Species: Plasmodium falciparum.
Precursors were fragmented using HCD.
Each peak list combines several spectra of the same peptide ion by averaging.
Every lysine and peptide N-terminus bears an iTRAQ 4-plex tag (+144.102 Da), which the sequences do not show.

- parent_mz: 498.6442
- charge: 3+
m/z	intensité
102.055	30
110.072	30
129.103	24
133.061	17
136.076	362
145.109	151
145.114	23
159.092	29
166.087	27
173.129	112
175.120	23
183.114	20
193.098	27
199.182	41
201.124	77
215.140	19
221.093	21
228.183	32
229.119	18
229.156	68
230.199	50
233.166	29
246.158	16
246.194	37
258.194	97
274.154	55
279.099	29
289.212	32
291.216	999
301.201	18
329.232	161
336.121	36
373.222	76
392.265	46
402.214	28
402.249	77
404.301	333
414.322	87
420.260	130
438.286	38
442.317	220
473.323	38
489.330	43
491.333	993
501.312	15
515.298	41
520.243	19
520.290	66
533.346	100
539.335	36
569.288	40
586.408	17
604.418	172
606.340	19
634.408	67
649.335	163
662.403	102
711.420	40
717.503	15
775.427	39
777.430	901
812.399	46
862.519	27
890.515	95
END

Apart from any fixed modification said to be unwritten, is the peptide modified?
No, none.

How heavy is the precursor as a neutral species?
The calculation (m/z − 1.00728) × 3 returns 1492.911 Da.

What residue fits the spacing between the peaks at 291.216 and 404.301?
gap=113.085; residue=leucine or isoleucine (L/I); residue mass=113.084

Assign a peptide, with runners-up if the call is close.
IALGYDLISLK (99%)

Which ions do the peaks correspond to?
291.216,y1
404.301,y2
491.333,y3
604.418,y4
717.503,y5
258.194,b1
329.232,b2
442.317,b3
662.403,b5
777.430,b6
890.515,b7
473.323,y3-H2O
586.408,y4-H2O
230.199,a1
414.322,a3
634.408,a5
862.519,a7
173.129,internal IS-CO
183.114,internal IS-H2O
193.098,internal GY-CO
201.124,internal IS
221.093,internal GY
229.119,internal DL
279.099,internal YD
336.121,internal GYD
136.076,immonium Y
145.109,cleaved tag